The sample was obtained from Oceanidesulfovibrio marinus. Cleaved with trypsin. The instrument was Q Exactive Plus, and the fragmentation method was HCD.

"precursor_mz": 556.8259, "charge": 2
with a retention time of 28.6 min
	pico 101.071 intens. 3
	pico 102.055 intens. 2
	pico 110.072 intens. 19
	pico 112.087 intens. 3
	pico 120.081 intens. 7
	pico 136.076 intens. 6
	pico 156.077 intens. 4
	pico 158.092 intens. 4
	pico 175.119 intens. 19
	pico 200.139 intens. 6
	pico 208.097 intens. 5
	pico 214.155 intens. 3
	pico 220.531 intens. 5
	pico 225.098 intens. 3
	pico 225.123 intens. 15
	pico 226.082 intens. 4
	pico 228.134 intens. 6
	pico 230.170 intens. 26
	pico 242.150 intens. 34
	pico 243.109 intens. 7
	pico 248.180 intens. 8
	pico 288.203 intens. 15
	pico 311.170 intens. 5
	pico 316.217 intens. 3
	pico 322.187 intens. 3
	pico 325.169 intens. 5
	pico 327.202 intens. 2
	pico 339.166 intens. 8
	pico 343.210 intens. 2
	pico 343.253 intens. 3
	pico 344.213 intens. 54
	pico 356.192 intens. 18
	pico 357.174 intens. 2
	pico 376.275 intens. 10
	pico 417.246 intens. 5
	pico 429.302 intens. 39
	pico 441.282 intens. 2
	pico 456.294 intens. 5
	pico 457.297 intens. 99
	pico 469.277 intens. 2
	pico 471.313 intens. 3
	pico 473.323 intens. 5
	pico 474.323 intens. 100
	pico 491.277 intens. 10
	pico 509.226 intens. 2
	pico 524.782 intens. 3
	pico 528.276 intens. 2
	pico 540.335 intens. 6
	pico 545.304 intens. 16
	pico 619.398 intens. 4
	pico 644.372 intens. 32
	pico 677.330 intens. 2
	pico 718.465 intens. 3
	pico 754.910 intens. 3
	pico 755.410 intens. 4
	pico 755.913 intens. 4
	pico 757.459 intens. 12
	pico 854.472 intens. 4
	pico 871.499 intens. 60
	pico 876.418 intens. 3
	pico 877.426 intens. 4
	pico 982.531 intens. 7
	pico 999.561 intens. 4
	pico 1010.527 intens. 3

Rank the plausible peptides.
IQNIVQELR
Reliability: 0.99

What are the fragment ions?
871.499 (y7), 242.150 (b2), 644.372 (y5), 175.119 (y1), 356.192 (b3), 545.304 (y4), 225.123 (b2-NH3), 288.203 (y2), 757.459 (y6), 491.277 (y8-H2O++), 339.166 (b3-NH3), 982.531 (y8-NH3), 417.246 (y3), 999.561 (y8), 854.472 (y7-NH3), 158.092 (y1-NH3), 101.071 (immonium Q), 112.087 (immonium R-NH3), 214.155 (a2), 441.282 (a4), 102.055 (immonium E), 528.276 (y4-NH3), 327.202 (internal NIV), 357.174 (internal VQE), 469.277 (b4)

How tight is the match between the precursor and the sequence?
m/z calculated: 556.8248. Resulting error: +2.1 ppm.

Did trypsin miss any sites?
Missed sites: 0.

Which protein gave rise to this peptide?
Transcription termination/antitermination protein NusA (nusA, A0A6P1ZGN3), residues 258 to 266.